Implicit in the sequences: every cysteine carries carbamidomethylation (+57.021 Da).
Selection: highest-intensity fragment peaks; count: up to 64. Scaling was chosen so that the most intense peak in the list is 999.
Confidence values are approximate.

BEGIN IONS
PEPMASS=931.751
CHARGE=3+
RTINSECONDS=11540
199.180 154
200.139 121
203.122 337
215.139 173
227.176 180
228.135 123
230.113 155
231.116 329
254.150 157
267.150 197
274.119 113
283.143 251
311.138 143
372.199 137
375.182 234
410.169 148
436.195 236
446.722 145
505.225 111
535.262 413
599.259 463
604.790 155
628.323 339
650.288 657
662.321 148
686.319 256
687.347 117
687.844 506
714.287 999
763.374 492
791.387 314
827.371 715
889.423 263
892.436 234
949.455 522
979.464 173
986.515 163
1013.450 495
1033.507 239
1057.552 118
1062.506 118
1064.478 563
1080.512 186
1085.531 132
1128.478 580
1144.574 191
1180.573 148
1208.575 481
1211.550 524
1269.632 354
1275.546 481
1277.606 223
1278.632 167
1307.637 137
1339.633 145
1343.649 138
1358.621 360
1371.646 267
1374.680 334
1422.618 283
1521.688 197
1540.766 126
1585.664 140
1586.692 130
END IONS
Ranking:
1. AM(+15.99)RPGVYTSTQYFFDWIDYNM(+15.99)R, 0.99
Share of listed intensity explained: 71%
Organism: Taeniopygia guttata
Order not fixed by the main ion series: A1-R3, P4-V6, N20-R22
Peak identities: {"y3": 436.195, "y4": 599.259, "y5": 714.287, "y6": 827.371, "y7": 1013.450, "y8": 1128.478, "y9": 1275.546, "y10": 1422.618, "y11": 1585.664, "b3": 375.182, "b6": 628.323, "b7": 791.387, "b8": 892.436, "b8++": 446.722, "b9": 979.464, "b10": 1080.512, "b11": 1208.575, "b11++": 604.790, "b12": 1371.646, "b12++": 686.319, "y3-CH4SO": 372.199, "y4-CH4SO": 535.262, "y5-CH4SO": 650.288, "y6-CH4SO": 763.374, "y7-CH4SO": 949.455, "y8-CH4SO": 1064.478, "y9-CH4SO": 1211.550, "y10-CH4SO": 1358.621, "y11-CH4SO": 1521.688, "b10-H2O": 1062.506, "b11-CH4SO": 1144.574, "b12-CH4SO": 1307.637, "a12": 1343.649, "int. TQ": 230.113, "int. PGV": 254.150, "int. YF-CO": 283.143, "int. YF": 311.138, "int. FFD": 410.169}
Looks chimeric with: FFTGHLDAPVVSFPPFPGNEANYLR, 3+, precursor 931.46. Ions: b8 889.423, y9 1033.507, y10 1180.573, y12 1374.680

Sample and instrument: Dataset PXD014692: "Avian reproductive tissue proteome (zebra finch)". Organism(s): Taeniopygia guttata. Recorded for this sample: run type: fraction series; extract: RIPA buffer protein extract, SDS-PAGE in-gel tryptic digest. The peptides come from proteins digested with trypsin. Acquisition details: instrument Q Exactive, fragmentation HCD.